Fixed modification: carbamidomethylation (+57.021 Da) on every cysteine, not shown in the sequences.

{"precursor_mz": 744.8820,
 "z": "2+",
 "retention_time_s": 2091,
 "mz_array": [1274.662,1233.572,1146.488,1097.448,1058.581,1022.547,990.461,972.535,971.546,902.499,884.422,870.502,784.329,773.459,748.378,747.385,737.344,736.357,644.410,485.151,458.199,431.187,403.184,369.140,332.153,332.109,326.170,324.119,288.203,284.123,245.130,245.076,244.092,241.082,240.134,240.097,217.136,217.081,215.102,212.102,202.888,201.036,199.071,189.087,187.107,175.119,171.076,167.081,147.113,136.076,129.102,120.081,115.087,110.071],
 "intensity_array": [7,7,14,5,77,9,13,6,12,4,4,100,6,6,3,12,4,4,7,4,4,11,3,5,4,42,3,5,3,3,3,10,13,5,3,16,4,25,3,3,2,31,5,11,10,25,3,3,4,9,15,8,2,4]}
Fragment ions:
175.12 → y1
644.41 → y6
773.46 → y7
870.50 → y8
971.55 → y9
1058.58 → y10
217.08 → b2
332.11 → b3
199.07 → b2-H2O
189.09 → a2
736.36 → precursor-NH3++
187.11 → internal VS
215.10 → internal DV
245.08 → internal ED
326.17 → internal PEV
403.18 → internal DVST
Peptide call: SEDVSTPEVLTGVR (high, 99%)
Modified residues: none; Formula: C62H105N17O25; Precursor mass error: +1.8 ppm; Share of listed intensity explained: 57%; Backbone bonds with an ion: 8 of 13; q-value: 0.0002; Source protein: Uncharacterized protein LOC552731 isoform X1 (LOC552731, A0A7M7L8T3); Measured neutral mass: 1487.749 Da

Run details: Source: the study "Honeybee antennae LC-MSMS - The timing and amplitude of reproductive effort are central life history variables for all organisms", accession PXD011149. organism=Apis mellifera. The sample was digested using trypsin. Instrument used: Q Exactive.